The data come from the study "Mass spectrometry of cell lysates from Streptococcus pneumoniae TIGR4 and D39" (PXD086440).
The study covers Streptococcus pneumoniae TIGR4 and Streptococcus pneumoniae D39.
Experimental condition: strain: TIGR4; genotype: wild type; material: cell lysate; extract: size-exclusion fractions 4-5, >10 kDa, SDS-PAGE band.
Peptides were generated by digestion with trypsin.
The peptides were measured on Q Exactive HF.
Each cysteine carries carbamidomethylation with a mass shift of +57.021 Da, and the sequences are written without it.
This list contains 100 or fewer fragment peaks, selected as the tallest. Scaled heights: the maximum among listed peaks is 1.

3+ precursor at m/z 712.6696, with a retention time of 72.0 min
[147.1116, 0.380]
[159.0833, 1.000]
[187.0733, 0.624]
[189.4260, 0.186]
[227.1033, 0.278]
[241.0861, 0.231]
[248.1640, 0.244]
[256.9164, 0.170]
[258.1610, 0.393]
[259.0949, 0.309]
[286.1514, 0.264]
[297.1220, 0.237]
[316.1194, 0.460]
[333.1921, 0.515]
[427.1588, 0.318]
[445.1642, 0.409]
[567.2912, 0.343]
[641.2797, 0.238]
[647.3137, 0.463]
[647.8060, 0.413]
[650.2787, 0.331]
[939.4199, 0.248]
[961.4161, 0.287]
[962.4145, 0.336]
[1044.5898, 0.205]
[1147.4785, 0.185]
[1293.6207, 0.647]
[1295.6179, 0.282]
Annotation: {"147.11": "y1 +K", "333.19": "y2 +W", "567.29": "y4 +YA", "939.42": "y7 +QED", "1293.62": "y10 +PEK", "647.31": "y10++", "187.07": "b2 +DA", "316.12": "b3 +E", "445.16": "b4 +E", "227.10": "int PE", "259.09": "int EE"}
Peptide candidates:
  DAEEWVLPEKQEDYAWK | secure, 99%
Mods: none | Chemical formula: C98H138N22O32 | Calculated mass: 2134.9848 Da | Bonds covered: 8 of 16 | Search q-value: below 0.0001 | Precursor neutral mass: 2134.987 Da | Residues whose order the peaks leave open: D1-A2, W5-L7, P8-K10, Q11-D13, Y14-A15